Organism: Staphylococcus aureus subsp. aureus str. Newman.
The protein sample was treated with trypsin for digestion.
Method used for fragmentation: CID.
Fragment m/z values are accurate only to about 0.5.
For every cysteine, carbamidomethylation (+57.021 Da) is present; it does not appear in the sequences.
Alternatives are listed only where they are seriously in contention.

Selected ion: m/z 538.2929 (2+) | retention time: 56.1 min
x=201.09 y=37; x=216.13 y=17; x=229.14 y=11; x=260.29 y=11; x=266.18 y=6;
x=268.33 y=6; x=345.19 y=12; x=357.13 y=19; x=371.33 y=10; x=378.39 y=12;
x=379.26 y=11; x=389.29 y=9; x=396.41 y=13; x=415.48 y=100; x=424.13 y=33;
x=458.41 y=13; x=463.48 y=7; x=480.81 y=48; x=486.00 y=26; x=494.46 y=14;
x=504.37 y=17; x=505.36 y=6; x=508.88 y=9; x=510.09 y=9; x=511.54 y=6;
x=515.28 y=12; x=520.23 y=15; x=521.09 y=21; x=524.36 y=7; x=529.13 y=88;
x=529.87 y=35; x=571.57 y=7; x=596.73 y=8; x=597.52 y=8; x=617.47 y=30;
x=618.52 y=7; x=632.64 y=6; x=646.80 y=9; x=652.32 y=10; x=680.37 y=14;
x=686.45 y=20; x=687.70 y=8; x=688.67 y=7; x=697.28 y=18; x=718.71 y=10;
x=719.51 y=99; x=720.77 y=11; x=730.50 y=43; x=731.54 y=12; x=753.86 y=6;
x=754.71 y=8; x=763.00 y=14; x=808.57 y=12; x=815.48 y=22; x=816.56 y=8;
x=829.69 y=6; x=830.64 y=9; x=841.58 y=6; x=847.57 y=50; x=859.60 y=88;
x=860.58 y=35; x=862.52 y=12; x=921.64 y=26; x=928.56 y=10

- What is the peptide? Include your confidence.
  DIQWHQIK[Label:13C(6)15N(2)]
P(correct): 99%
Other candidates: none close

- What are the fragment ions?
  {"a2": 201.09, "b2": 229.14, "y2": 268.33, "b3": 357.13, "y3-H2O": 378.39, "y3": 396.41, "y6^2": 424.13, "y7^2": 480.81, "precursor-H2O^2": 529.13, "b5": 680.37, "y5": 719.51, "b6": 808.57, "y6": 847.57, "b7": 921.64}

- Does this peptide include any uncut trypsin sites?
  None present.

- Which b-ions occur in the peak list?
  b2, b3, b5, b6 and b7.

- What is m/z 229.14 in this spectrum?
  m/z 229.14 = b2; the first 2 residues (DI), charge 1+.